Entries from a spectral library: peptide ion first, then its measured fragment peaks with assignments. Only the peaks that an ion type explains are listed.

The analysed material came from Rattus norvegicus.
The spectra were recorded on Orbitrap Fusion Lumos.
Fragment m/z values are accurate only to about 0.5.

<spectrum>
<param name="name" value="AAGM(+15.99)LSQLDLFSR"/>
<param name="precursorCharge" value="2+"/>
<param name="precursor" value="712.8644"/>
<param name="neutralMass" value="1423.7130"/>
<mzs>143.0 175.1 200.1 262.2 347.1 409.2 483.2 522.3 523.3 637.3 750.4 878.4 879.3 965.5 966.4 1078.5 1079.5</mzs>
<intensities>0.19 0.33 0.57 0.18 0.32 0.27 0.13 0.52 0.13 0.30 0.24 0.32 0.10 1.00 0.50 0.53 0.26</intensities>
<annotation>"b2" "y1" "b3" "y2" "b4" "y3" "y8²⁺" "y4" "y4 M+1" "y5" "y6" "y7" "y7 M+1" "y8" "y8 M+1" "y9" "y9 M+1"</annotation>
</spectrum>
ID confidence: 99%

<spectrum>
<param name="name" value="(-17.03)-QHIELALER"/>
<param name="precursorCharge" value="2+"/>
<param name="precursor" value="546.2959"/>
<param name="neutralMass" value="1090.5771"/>
<mzs>158.1 175.0 221.1 249.1 287.2 304.1 334.1 362.1 363.1 400.2 417.2 463.1 471.2 488.2 489.2 491.2 492.1 601.3 602.3 604.3 605.1 712.4 730.3 731.3 843.5 844.4</mzs>
<intensities>0.02 0.21 0.42 1.00 0.04 0.08 0.07 0.20 0.04 0.04 0.07 0.03 0.03 0.24 0.05 0.23 0.04 0.31 0.08 0.06 0.02 0.09 0.49 0.16 0.32 0.11</intensities>
<annotation>"y1-NH3" "y1" "a2" "b2" "y2-NH3" "y2" "a3" "b3" "b3 M+1" "y3-NH3" "y3" "a4" "y4-NH3" "y4" "y4 M+1" "b4" "b4 M+1" "y5" "y5 M+1" "b5" "b5 M+1" "y6-H2O" "y6" "y6 M+1" "y7" "y7 M+1"</annotation>
</spectrum>
ID confidence: 99%

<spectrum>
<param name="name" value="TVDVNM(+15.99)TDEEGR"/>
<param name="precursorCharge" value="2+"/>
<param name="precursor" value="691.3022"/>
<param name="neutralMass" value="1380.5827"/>
<mzs>173.1 175.1 201.1 232.0 288.1 316.1 361.2 472.2 490.2 512.4 591.2 605.4 641.0 706.3 967.4 1181.6</mzs>
<intensities>1.00 0.09 0.17 0.15 0.07 0.36 0.11 0.08 0.34 0.08 0.07 0.24 0.08 0.21 0.11 0.11</intensities>
<annotation>"a2" "y1" "b2" "y2" "a3" "b3" "y3" "y4-H2O" "y4" "b5-NH3" "y10²⁺" "y5" "y11²⁺" "y6" "y8" "y10"</annotation>
</spectrum>
ID confidence: 99%